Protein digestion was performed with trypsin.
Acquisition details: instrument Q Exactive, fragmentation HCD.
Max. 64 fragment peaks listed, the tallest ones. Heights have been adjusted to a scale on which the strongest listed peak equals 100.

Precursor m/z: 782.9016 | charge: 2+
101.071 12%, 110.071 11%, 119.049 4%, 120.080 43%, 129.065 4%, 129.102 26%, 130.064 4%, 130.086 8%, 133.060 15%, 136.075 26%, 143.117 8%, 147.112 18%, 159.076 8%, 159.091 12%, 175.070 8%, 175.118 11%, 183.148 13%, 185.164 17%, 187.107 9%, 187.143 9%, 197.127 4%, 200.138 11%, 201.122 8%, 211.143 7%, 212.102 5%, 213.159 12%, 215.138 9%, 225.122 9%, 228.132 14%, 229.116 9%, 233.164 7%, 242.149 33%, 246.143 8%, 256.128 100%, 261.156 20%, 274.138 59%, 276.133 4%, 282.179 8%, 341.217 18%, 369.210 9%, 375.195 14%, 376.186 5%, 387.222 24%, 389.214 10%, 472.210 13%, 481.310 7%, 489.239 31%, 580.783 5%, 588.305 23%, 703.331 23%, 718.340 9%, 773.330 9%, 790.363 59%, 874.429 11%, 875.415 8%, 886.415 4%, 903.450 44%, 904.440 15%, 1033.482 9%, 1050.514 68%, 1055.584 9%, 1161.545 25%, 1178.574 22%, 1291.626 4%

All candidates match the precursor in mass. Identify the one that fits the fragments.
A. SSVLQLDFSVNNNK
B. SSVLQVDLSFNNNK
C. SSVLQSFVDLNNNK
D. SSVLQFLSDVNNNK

D, sequence SSVLQFLSDVNNNK. Matched ions (b and y): 10 for A, 9 for B, 9 for C and 13 for D.

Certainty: firm
Peak labels:
ion	m/z
imm. Q	101.071
imm. F	120.080
y1-18	129.102
y1-17	130.086
y1	147.112
b2	175.070
internal VL-28	185.164
internal SV	187.107
internal LS	201.122
internal VL	213.159
internal LQ	242.149
a3	246.143
b3-18	256.128
y2	261.156
b3	274.138
internal QF	276.133
internal VLQ	341.217
b4-18	369.210
y3	375.195
b4	387.222
internal LQF	389.214
y4-17	472.210
y4	489.239
y10-18^2	580.783
y5	588.305
y6	703.331
y7-17	773.330
y7	790.363
y8-17	886.415
y8	903.450
y9-17	1033.482
y9	1050.514
y10-17	1161.545
y10	1178.574